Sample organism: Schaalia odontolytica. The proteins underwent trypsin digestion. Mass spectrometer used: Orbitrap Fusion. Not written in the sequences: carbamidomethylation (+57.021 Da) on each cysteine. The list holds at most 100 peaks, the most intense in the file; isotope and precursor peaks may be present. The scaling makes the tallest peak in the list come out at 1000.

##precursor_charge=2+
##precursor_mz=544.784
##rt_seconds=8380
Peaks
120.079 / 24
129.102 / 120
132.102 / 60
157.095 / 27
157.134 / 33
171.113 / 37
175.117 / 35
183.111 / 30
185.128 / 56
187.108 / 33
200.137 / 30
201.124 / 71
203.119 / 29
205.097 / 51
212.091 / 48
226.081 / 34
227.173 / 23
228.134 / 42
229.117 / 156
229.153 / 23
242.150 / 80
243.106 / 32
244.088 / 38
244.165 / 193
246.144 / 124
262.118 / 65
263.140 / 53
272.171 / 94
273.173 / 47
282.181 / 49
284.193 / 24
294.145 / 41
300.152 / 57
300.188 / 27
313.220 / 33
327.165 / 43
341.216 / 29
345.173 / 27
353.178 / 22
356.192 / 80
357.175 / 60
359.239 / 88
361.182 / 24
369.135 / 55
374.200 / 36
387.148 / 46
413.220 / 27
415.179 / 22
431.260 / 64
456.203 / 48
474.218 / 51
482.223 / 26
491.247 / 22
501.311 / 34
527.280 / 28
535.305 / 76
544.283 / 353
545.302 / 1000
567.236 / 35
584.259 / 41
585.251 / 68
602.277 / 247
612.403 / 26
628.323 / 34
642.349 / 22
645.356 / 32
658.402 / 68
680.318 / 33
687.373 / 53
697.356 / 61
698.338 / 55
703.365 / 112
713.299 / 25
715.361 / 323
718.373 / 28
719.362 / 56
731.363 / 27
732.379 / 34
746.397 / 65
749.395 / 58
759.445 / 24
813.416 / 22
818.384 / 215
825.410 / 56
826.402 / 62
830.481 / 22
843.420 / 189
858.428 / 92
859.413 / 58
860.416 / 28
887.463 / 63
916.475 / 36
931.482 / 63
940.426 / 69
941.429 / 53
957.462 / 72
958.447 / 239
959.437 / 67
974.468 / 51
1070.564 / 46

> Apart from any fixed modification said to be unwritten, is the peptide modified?
No.

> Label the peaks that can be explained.
132.102  y1
246.144  y2
374.200  y3
345.173  b3
474.218  b4
602.277  b5
715.361  b6
843.420  b7
957.462  b8
228.134  y2-H2O
229.117  y2-NH3
356.192  y3-H2O
357.175  y3-NH3
327.165  b3-H2O
456.203  b4-H2O
585.251  b5-NH3
697.356  b6-H2O
698.338  b6-NH3
825.410  b7-H2O
940.426  b8-NH3
387.148  internal-EEQ
941.429  b8-NH3 13C

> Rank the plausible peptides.
SKEEQIQNL (confidence 99%)